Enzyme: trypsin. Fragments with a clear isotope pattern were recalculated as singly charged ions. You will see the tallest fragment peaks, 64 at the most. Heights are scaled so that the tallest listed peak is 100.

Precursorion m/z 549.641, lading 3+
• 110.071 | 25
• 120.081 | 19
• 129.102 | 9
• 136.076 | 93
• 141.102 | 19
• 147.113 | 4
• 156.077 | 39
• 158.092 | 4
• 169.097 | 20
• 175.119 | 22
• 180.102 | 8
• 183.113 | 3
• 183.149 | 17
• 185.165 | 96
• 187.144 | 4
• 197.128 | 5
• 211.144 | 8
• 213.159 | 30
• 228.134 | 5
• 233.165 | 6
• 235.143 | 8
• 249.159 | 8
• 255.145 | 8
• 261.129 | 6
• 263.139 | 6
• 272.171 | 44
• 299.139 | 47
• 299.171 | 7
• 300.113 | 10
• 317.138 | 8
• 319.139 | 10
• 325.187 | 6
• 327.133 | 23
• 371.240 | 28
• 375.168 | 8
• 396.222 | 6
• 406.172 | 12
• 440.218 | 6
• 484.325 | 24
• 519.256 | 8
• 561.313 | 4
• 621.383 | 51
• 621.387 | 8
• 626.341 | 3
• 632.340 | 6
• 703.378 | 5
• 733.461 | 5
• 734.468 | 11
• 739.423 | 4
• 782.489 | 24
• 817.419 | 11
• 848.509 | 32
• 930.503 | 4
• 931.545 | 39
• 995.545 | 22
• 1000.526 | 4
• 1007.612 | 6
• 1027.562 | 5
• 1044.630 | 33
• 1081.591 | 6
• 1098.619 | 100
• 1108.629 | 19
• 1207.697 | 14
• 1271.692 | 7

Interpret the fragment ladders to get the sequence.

The precursor at m/z 549.641, charge 3+, has a neutral mass of 1645.901 Da.

y ions: C-terminus first, starting mass water plus a proton (19.018):
y1 175.119: +156.101 = R
y2 272.171: +97.052 = P
y3 371.240: +99.069 = V
y4 484.325: +113.085 = L/I
y5 621.383: +137.058 = H
y6 734.468: +113.085 = L/I
y7 848.509: +114.041 = N
y8 995.545: +147.036 = M(+15.99)
y9 1108.629: +113.084 = L/I
y10 1271.692: +163.063 = Y
Delta mass, final y ion to intact peptide (MH+): 375.22 = a gap, not read here

Reading, N- to C-terminus: [375.22 Da]YLM[Oxidation]NLHLVPR (unresolved stretches are given as masses). L is written for L/I.

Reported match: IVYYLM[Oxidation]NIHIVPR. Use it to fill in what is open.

IVY accounts for the 375.22 gap (calc. 375.216).
Its calculated mass is 1645.901 Da, and the precursor gives 1645.901.

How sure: confident
Fragment annotation: y1 (175.12), y2 (272.17), y3 (371.24), y4 (484.33), y5 (621.38), y6 (734.47), y7 (848.51), y8 (995.55), y9 (1108.63), y10 (1271.69), b2 (213.16), y1-NH3 (158.09), y2-NH3 (255.15), y8-CH4SO (931.55), y9-CH4SO (1044.63), y10-CH4SO (1207.70), a2 (185.17), int VP (197.13), int NI (228.13), int VY-CO (235.14), int LM[Oxidation] (261.13), int VY (263.14), int YY-CO (299.14), int YY (327.13), int LM[Oxidation]N (375.17), int YYL (440.22), immonium H (110.07), immonium Y (136.08)